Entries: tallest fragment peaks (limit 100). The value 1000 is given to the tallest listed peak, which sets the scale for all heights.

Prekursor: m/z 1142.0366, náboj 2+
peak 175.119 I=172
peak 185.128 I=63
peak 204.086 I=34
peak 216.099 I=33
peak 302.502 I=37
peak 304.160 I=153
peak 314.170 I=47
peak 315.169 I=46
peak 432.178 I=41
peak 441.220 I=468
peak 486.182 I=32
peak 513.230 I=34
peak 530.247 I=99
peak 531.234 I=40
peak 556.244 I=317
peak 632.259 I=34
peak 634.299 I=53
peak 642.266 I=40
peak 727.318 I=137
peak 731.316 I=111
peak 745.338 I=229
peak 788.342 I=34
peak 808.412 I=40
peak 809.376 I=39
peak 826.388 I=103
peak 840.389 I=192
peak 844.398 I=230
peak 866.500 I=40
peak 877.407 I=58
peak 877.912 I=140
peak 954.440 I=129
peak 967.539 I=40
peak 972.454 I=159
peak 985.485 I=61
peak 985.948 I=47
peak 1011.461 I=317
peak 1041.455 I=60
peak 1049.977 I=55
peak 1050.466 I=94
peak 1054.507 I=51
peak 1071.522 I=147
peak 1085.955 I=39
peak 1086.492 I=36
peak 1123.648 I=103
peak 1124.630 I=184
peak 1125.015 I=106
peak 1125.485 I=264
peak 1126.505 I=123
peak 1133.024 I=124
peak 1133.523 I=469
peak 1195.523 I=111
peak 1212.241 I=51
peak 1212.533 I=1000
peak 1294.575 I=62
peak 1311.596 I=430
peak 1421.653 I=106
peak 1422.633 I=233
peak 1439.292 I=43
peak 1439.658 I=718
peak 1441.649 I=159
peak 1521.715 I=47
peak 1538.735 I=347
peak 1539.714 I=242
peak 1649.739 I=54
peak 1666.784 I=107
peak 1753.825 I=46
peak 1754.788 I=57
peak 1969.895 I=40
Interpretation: IAETDSQVQVSNGNGNIDHER - 99%
Formula: C91H147N31O38 | Share of listed intensity explained: 77% | Bond coverage: 16 of 20 | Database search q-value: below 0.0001 | From protein: E1 ubiquitin-activating enzyme (A0A7M7T829) | Precursor neutral mass: 2282.059 Da
Fragment assignments:
175.119 → y1
185.128 → b2
216.099 → SQ internal
304.160 → y2
314.170 → b3
441.220 → y3
530.247 → b5
556.244 → y4
727.318 → b7-18
745.338 → b7
826.388 → b8-18
840.389 → y7
844.398 → b8
877.407 → y16^2
954.440 → y8
972.454 → b9
1011.461 → y9
1041.455 → y19-17^2
1049.977 → y19^2
1054.507 → b10-17
1071.522 → b10
1125.485 → y10
1133.024 → precursor-18^2
1133.523 → precursor-17^2
1195.523 → y11-17
1212.533 → y11
1294.575 → y12-17
1311.596 → y12
1421.653 → y13-18
1422.633 → y13-17
1439.658 → y13
1521.715 → y14-17
1538.735 → y14
1649.739 → y15-17
1666.784 → y15
1753.825 → y16
1969.895 → y18

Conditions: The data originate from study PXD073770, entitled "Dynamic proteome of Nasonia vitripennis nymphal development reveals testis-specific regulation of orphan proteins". The analysed material came from Nasonia vitripennis. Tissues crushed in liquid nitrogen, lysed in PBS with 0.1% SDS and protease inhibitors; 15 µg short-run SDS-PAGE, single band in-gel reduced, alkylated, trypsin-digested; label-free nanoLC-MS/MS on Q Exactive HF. The digest was prepared with trypsin. The spectra were recorded on Q Exactive HF.